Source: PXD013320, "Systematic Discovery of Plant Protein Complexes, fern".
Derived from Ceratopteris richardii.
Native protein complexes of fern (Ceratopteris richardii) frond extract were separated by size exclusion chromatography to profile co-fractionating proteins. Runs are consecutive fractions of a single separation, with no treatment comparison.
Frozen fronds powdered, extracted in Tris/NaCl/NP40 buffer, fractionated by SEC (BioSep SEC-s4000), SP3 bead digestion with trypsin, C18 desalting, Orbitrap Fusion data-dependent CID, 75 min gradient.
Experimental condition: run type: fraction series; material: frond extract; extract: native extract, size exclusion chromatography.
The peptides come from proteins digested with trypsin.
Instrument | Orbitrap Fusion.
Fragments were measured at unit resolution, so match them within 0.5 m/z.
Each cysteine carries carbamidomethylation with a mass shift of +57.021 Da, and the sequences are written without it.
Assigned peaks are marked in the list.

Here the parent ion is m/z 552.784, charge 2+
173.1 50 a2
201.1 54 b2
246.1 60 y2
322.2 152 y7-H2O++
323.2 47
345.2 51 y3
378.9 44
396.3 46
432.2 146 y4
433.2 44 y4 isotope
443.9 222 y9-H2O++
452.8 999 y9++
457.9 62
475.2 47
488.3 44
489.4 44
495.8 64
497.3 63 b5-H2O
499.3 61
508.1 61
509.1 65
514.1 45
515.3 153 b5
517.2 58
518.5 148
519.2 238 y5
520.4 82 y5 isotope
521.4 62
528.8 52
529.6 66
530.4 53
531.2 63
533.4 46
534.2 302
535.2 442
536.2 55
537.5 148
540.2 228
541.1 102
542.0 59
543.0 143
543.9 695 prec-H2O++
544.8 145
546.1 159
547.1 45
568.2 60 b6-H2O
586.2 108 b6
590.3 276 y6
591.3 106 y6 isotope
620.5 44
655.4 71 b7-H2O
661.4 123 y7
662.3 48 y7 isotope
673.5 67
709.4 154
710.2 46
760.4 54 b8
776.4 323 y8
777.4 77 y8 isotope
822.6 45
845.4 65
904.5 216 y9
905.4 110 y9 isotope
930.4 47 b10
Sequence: SLQDAASSVAR 0.99
PTMs: none | Chemical formula: C44H77N15O18 | Bonds covered: 9 of 10 | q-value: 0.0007 | Observed mass: 1103.553 Da | Order not shown by the fragments: S1-L2